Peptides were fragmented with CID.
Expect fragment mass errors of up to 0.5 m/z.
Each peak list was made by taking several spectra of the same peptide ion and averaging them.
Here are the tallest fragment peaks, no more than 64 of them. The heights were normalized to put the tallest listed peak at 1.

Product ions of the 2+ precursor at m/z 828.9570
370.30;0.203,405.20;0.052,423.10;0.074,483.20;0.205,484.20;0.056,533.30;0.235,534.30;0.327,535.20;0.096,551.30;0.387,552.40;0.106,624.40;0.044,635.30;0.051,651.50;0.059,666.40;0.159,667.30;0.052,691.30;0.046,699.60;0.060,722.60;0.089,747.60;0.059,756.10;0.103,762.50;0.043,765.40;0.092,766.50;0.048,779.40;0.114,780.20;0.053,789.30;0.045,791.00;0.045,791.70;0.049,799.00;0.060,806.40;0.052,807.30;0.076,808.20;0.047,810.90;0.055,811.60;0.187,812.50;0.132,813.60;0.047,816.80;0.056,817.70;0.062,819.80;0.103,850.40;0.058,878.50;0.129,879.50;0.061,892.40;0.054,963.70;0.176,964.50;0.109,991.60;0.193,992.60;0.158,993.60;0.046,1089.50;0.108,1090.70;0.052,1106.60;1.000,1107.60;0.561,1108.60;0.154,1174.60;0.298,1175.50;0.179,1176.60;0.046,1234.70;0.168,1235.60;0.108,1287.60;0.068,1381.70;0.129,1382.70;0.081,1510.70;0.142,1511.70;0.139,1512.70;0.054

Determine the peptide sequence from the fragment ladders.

A precursor at m/z 828.9570 with charge 2+ means a neutral mass of 1655.899 Da.

Stepping through the y ions from the C-terminus, beginning from water plus a proton (19.018):
y? 423.10: +404.08 = an unassigned stretch
y? 551.30: +128.20 = K/Q
y? 666.40: +115.10 = D
y? 779.40: +113.00 = L/I
y? 892.40: +113.00 = L/I
y? 1174.60: +282.20 = an unassigned stretch
y? 1287.60: +113.00 = L/I
What is left from the last y ion to MH+: 369.31 = an unassigned stretch

b ions, from the N-terminus, starting at a proton (1.007):
b? 370.30: +369.29 = an unassigned stretch
b? 483.20: +112.90 = L/I
b? 651.50: +168.30 = a gap consistent with A + P
b? 765.40: +113.90 = N
b? 878.50: +113.10 = L/I
b? 991.60: +113.10 = L/I
b? 1106.60: +115.00 = D
b? 1234.70: +128.10 = K/Q
b? 1381.70: +147.00 = F
b? 1510.70: +129.00 = E
Difference between MH+ less water and the last b ion: 128.20 = K/Q

That gives [gap 369.29]L[gap 168.30]NLLD(K/Q)FE(K/Q); these steps do not settle the rest. L = Leu or Ile.

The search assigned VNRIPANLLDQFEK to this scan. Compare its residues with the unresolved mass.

369.29 Da is VNR, whose residues add up to 369.212.
168.30 Da is PA, whose residues add up to 168.090.
Peptide mass: 1655.900 Da (calculated).

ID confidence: secure
Ions assigned: b3 at 370.30, y3-H2O at 405.20, y3 at 423.10, b4 at 483.20, b4 isotope at 484.20, y4-H2O at 533.30, y4-NH3 at 534.30, y4-NH3 isotope at 535.20, y4 at 551.30, y11-H2O^2 at 635.30, b6 at 651.50, y5 at 666.40, y5 isotope at 667.30, y12^2 at 722.60, b13^2 at 756.10, y6-NH3 at 762.50, b7 at 765.40, b7 isotope at 766.50, y6 at 779.40, parent-H2O^2 at 819.80, b8 at 878.50, b8 isotope at 879.50, y7 at 892.40, b9 at 991.60, b10-NH3 at 1089.50, b10-NH3 isotope at 1090.70, b10 at 1106.60, b10 isotope at 1107.60, y10 at 1174.60, y10 isotope at 1175.50, b11 at 1234.70, b11 isotope at 1235.60, y11 at 1287.60, b12 at 1381.70, b12 isotope at 1382.70, b13 at 1510.70, b13 isotope at 1511.70